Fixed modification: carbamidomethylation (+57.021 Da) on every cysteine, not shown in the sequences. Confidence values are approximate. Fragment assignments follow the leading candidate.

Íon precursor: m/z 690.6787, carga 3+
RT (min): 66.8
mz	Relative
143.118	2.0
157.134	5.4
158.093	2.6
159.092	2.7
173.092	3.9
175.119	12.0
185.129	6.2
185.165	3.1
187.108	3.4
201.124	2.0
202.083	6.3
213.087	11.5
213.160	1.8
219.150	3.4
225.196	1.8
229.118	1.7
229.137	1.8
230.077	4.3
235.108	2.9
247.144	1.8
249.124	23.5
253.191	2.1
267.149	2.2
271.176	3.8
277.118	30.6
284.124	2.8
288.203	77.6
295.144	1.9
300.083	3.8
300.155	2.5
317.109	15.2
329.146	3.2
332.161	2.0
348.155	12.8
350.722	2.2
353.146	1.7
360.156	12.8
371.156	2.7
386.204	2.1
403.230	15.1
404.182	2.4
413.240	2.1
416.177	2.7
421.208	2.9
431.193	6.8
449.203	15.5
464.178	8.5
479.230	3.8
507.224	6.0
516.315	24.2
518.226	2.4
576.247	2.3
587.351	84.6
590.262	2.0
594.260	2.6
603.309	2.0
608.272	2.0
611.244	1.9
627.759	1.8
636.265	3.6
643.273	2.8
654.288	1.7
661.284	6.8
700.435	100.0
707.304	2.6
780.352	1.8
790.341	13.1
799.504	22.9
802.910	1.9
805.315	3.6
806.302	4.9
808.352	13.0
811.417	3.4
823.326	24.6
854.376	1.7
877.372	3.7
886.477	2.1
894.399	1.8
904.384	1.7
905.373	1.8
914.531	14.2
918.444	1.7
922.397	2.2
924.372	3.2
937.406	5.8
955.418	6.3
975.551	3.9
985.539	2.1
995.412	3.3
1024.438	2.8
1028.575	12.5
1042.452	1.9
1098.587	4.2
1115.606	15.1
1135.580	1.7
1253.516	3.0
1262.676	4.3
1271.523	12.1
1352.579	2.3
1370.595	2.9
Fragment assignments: 175.12 y1, 288.20 y2, 403.23 y3, 516.32 y4, 587.35 y5, 700.44 y6, 350.72 y6^2, 799.50 y7, 914.53 y8, 1028.58 y9, 1115.61 y10, 1262.68 y11, 811.42 y14^2, 277.12 b2, 348.16 b3, 449.20 b4, 661.28 b6, 808.35 b7, 955.42 b8, 1042.45 b9, 1271.52 b11, 1370.60 b12, 158.09 y1-17, 271.18 y2-17, 386.20 y3-17, 1098.59 y10-17, 802.91 y14-17^2, 431.19 b4-18, 643.27 b6-18, 790.34 b7-18, 937.41 b8-18, 1024.44 b9-18, 1253.52 b11-18, 1352.58 b12-18, 249.12 a2, 421.21 a4, 780.35 a7, 157.13 int(IA-28), 173.09 int(AT), 185.13 int(IA), 185.17 int(VI-28), 201.12 int(LD-28), 202.08 int(SN), 213.09 int(PD), 213.16 int(VI), 229.12 int(LD), 230.08 int(ND), 235.11 int(FS), 267.15 int(FF-28), 295.14 int(FF), 300.16 int(ALD), 317.11 int(SND), 329.15 int(NDV), 360.16 int(PDF), 413.24 int(IALD), 416.18 int(SNDV), 464.18 int(FSND), 507.22 int(PDFF), 594.26 int(PDFFS)
Peptide candidates:
#1 FEATPDFFSNDVIALDLR, very strong, 99%
Chemical formula: C95H140N22O30
Calculated mass: 2069.0106 Da
Mass error: +1.8 ppm
Share of listed intensity explained: 84%
Bond coverage: 15 of 17
Source protein: Probable septum site-determining protein MinC (minC, Q0KFI3)
Protein positions: 39-56
Observed mass: 2069.014 Da
Residues the ladder does not order: F1-E2, P5-D6

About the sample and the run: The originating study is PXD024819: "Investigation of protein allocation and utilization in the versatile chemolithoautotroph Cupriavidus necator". The sample was obtained from Cupriavidus necator H16. Conditions of this sample: strain: H16 (DSM 428); genome: GCA_000009285.2; material: whole cells; setting: chemostat steady state; medium: minimal medium, ammonium limitation (fructose carbon source); dilution rate: 0.20 per hour. Digested with trypsin. Spectra were acquired by HCD fragmentation; the instrument was Q Exactive HF.